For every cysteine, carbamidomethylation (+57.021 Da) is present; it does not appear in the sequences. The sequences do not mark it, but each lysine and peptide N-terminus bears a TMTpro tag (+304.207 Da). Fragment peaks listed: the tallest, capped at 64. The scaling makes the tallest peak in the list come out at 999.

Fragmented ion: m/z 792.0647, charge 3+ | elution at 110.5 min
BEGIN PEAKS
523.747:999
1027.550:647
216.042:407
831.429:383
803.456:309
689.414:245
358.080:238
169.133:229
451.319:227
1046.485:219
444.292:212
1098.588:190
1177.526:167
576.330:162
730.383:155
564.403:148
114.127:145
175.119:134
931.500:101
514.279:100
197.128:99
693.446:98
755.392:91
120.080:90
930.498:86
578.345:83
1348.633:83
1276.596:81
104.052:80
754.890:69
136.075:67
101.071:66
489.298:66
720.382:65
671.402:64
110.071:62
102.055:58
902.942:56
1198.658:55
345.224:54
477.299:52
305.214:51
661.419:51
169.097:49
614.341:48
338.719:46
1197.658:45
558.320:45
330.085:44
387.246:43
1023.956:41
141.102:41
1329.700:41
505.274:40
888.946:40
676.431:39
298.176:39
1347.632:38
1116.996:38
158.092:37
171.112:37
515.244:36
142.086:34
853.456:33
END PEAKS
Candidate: PSSINY[+79.9663]MVAPVTGNDVGIR
Certainty: almost certain
Molecular formula: C94[13C]7H166N25[15N]2O34PS
Precursor error: -0.1 ppm
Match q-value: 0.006
From protein: Syntenin-1 (SDCBP, O00560)
Order taken from the database: P1-S2, G13-D15, G17-I18
Fragment assignments:
y(1): 175.119
y(3): 345.224
y(4): 444.292
y(7): 730.383
y(8): 831.429
y(9): 930.498
y(10): 1027.550
y(10)²⁺: 514.279
y(11): 1098.588
y(12): 1197.658
b(2): 489.298
b(3): 576.330
b(4): 689.414
b(5): 803.456
b(6): 1046.485
b(7): 1177.526
b(8): 1276.596
b(9): 1347.632
y(1)-NH3: 158.092
y(10)-H2O²⁺: 505.274
b(3)-H2O: 558.320
b(4)-H2O: 671.402
a(4): 661.419
AP-CO internal: 141.102
AP internal: 169.097
PV-CO internal: 169.133
VA internal: 171.112
PV internal: 197.128
PVT internal: 298.176
NY[+79.9663]-CO internal: 330.085
NY[+79.9663] internal: 358.080
imm M: 104.052
imm Y: 136.075
imm Y(ph): 216.042
whole tag: 305.214
y(9) iso1: 931.500
y(12) iso1: 1198.658

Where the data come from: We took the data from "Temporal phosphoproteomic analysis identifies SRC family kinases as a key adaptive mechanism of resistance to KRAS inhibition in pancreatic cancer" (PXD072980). The sample under study is from Homo sapiens. Experimental condition: strain: Panc 04.03; material: pancreatic cancer cells. Peptides were generated by digestion with trypsin. Fragmentation was carried out by HCD, with Orbitrap Exploris 480 as the instrument.